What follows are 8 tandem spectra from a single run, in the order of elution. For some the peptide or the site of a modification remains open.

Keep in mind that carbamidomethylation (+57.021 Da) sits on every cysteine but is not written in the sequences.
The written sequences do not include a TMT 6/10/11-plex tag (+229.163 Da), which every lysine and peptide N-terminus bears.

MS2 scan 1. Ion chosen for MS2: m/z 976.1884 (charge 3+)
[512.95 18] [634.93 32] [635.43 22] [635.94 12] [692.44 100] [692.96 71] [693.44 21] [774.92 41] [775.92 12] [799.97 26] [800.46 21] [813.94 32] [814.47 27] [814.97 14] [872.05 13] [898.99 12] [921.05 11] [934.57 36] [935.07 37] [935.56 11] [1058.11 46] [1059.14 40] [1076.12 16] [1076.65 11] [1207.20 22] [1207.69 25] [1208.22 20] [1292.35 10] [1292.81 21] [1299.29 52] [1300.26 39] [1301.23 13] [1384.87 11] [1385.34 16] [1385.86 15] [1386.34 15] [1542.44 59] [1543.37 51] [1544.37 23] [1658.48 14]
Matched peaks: 512.95 b3+, 634.93 b9++, 692.44 b10++, 774.92 y7+, 775.92 y7+ isotope, 814.47 b12++, 898.99 b14++, 935.07 b15++, 1058.11 y10+, 1076.12 b18++, 1207.69 y22++, 1292.81 y24++, 1299.29 y13+, 1300.26 y13+ isotope, 1542.44 y15+, 1543.37 y15+ isotope
Putative IDs: {"IGLP(+15.99)GGKGDDGWP(+15.99)GAP(+15.99)GLP(+15.99)GFP(+15.99)GLR": "very weak"}

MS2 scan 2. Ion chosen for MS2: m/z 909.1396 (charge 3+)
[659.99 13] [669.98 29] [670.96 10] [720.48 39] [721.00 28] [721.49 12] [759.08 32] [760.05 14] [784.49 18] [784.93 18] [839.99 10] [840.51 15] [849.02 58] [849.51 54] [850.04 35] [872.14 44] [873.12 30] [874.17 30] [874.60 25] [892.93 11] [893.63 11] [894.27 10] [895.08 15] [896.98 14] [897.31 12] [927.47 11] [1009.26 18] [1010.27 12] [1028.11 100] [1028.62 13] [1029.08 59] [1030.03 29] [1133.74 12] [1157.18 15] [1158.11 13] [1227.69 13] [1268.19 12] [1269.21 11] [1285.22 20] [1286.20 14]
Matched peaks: 659.99 b4+, 669.98 y6+, 670.96 y6+ isotope, 720.48 b11++, 759.08 b5+, 760.05 b5+ isotope, 784.49 b12++, 849.02 b13++, 872.14 b6+, 873.12 b6+ isotope, 1009.26 b7+, 1010.27 b7+ isotope, 1028.11 y9+, 1133.74 b18++, 1157.18 y10+, 1158.11 y10+ isotope, 1268.19 y11-NH3+, 1269.21 y11-NH3+ isotope, 1285.22 y11+, 1286.20 y11+ isotope
Putative IDs: {"GFLLVLHSQTDQEPTCPLGMPR": "strong"}
Modifications: only the fixed ones; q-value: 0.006; Protein: Collagen alpha-4(IV) chain (COL4A4, P53420); Taxon: Homo sapiens; Specificity: one end was not made by the enzyme; Residues the ladder does not order: G1-L4, S8-D11, P14-C16, P17-L18, G19-R22

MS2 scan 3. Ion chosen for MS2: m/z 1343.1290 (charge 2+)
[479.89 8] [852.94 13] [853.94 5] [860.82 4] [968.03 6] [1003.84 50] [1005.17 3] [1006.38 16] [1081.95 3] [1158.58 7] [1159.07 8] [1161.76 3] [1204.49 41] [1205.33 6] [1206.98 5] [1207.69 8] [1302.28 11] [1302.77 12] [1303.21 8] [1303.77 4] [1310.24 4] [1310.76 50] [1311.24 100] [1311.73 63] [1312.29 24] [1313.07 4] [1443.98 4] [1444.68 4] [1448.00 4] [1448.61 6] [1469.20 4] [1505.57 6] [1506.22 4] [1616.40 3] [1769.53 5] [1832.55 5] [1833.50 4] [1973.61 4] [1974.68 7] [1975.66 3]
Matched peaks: 479.89 y4+, 852.94 y7+, 853.94 y7+ isotope, 968.03 y8+, 1469.20 y12+, 1616.40 y13+, 1832.55 b13+, 1833.50 b13+ isotope, 1973.61 y16+, 1974.68 y16+ isotope
Putative IDs: {"FSTM(+15.99)PFLFCNINN(+0.98)VCNFASR": "weak", "FSTM(+15.99)PFLFCNINNVCN(+0.98)FASR": "very weak"}
These differ only in where the modification sits.

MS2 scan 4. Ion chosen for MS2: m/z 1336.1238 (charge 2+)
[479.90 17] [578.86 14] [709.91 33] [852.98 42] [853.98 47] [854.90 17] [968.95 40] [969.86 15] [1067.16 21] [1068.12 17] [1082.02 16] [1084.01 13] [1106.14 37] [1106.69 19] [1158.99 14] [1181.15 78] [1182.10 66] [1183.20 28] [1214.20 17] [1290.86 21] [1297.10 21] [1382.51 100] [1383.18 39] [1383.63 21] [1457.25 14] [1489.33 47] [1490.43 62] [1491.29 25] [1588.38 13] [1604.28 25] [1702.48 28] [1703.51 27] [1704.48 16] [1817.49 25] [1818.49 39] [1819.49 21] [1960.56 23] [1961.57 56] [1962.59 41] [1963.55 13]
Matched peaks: 479.90 y4+, 578.86 b3+, 709.91 b4+, 853.98 y7+, 854.90 y7+ isotope, 968.95 y8+, 969.86 y8+ isotope, 1067.16 b7+, 1068.12 b7+ isotope, 1182.10 y10+, 1183.20 y10+ isotope, 1214.20 b8+, 1297.10 y11+, 1457.25 y12+, 1489.33 b10+, 1588.38 b11+, 1604.28 y13+, 1702.48 b12+, 1703.51 b12+ isotope, 1817.49 b13+, 1961.57 y16+, 1962.59 y16+ isotope
Putative IDs: {"FTTMPFLFCN(+0.98)VNDVCN(+0.98)FASR": "very weak", "FTTMPFLFCN(+0.98)VNDVCNFASR via the M+1 peak": "very weak", "FTTMPFLFCN(+0.98)VN(+0.98)DVCNFASR": "very weak", "FTTMPFLFCNVN(+0.98)DVCN(+0.98)FASR": "very weak"}
Protein: Collagen alpha-3(IV) chain (COL4A3, Q01955); Taxon: Homo sapiens

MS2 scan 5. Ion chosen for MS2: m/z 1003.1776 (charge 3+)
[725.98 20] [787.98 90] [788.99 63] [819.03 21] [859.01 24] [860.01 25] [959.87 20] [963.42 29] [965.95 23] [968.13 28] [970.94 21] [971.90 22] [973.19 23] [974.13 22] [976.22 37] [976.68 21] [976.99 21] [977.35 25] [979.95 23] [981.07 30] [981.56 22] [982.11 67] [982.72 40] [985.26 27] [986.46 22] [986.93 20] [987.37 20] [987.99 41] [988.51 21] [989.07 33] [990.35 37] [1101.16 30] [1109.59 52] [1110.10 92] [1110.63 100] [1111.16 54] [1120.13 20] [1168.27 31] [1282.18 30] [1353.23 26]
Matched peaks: 725.98 b11++, 819.03 b12++, 1101.16 b17-H2O++, 1110.10 b17++
Putative IDs: {"M(+15.99)VAVNYVGEELWSYFNAPWEK via the M+1 peak": "weak"}

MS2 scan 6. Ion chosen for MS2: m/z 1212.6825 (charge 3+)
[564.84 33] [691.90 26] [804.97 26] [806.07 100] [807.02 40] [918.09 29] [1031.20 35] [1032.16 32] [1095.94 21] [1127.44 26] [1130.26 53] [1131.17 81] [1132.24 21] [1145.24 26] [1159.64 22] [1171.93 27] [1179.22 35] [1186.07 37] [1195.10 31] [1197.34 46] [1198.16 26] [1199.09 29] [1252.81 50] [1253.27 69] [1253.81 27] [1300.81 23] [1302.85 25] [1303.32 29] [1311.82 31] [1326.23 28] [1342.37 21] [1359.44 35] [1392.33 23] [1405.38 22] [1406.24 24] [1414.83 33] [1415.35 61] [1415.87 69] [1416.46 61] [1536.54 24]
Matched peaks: no ion series assigned
Putative IDs: no confident match

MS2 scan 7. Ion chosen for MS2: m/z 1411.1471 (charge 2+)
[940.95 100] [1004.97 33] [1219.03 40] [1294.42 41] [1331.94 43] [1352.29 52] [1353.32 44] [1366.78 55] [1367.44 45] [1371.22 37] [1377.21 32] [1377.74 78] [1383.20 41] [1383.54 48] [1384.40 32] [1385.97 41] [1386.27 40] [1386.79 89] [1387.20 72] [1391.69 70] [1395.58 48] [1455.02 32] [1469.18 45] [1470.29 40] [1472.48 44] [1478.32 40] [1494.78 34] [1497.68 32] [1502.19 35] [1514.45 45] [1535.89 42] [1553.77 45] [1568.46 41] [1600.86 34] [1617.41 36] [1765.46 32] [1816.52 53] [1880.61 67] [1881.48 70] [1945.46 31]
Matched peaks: 940.95 y7+, 1219.03 y9+, 1352.29 b10+, 1353.32 b10+ isotope, 1469.18 y11+, 1470.29 y11+ isotope, 1765.46 b13+, 1816.52 y14+, 1880.61 b14+, 1881.48 b14+ isotope, 1945.46 y15+
Putative IDs: {"EPAAMFESLFSYYN(+0.98)QYCPAFR": "very weak"}

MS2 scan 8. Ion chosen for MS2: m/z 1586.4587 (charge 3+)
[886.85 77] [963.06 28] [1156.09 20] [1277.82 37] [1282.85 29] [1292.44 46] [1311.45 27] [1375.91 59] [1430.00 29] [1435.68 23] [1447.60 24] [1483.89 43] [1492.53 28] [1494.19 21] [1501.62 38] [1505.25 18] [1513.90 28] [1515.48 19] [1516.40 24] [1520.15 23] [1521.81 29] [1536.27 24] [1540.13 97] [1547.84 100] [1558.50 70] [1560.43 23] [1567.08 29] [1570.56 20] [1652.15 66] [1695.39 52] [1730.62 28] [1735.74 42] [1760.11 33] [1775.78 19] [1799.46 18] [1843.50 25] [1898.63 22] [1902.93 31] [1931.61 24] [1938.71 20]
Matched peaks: 1375.91 y24++, 1513.90 y26++, 1558.50 b11+, 1567.08 b25-H2O++, 1730.62 b13+, 1898.63 b31++
Putative IDs: {"LDNLQQEIDFLTALYQAELSQMQTQISETN(+0.98)VILSMDNNR": "very weak", "LDNLQQEIDFLTALYQAELSQMQTQISETNVILSMDNN(+0.98)R": "very weak", "LDNLQQEIDFLTALYQAELSQMQTQISETNVILSMDN(+0.98)NR": "very weak", "LDN(+0.98)LQQEIDFLTALYQAELSQMQTQISETNVILSMDNNR": "very weak"}
These differ only in where the modification sits.

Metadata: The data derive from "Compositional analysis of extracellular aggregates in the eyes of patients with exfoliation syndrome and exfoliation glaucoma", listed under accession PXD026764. Derived from Homo sapiens. Lens capsule and aqueous humor from cataract surgery patients with exfoliation syndrome or exfoliation glaucoma were compared with cataract controls using TMT proteomics. The aim was to define the composition of exfoliation material and find biomarkers. Cleavage enzyme: trypsin. Precursors were fragmented using CID; instrument: Orbitrap Fusion. Fragment m/z values are accurate only to about 0.5.